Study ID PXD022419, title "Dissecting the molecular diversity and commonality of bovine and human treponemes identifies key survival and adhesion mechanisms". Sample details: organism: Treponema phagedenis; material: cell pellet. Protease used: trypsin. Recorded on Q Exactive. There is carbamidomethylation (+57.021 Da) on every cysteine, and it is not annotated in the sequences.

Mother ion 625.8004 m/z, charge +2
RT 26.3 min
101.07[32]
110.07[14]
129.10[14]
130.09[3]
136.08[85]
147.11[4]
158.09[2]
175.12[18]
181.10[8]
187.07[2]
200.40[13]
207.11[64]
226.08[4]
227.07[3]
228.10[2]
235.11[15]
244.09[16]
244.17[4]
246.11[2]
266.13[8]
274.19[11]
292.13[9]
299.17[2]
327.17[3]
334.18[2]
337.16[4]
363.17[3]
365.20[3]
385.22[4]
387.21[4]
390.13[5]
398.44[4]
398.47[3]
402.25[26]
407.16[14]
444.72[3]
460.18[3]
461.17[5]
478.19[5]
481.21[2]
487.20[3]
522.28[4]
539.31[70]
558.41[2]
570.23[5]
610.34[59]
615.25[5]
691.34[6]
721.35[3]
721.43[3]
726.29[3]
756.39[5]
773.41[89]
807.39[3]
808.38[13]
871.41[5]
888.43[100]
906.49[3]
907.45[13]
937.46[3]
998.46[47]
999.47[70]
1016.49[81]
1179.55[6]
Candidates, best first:
1) AYQDYAHQVR (99%)
Mods: none
Calculated monoisotopic mass: 1249.5840 Da
Explained intensity: 78%
Cleavages seen: 9 of 9
Protein match: Serine hydroxymethyltransferase (glyA, A0A0B7GS79)
Residues: 338-347
Measured neutral mass: 1249.586 Da
Fragment annotation: 888.43 = y7; 773.41 = y6; 136.08 = Imm-Y; 1016.49 = y8; 539.31 = y4; 999.47 = y8-17; 207.11 = a2; 610.34 = y5; 402.25 = y3; 175.12 = y1; 244.09 = QD internal; 235.11 = b2; 407.16 = YQD internal; 110.07 = Imm-H; 274.19 = y2; 292.13 = YQ internal; 266.13 = HQ internal; 1179.55 = y9; 871.41 = y7-17; 478.19 = b4; 461.17 = b4-17; 756.39 = y6-17; 522.28 = y4-17; 337.16 = AHQ internal; 385.22 = y3-17; 387.21 = y6^2+; 363.17 = b3; 460.18 = b4-18; 487.20 = DYAH internal; 444.72 = y7^2+; 158.09 = y1-17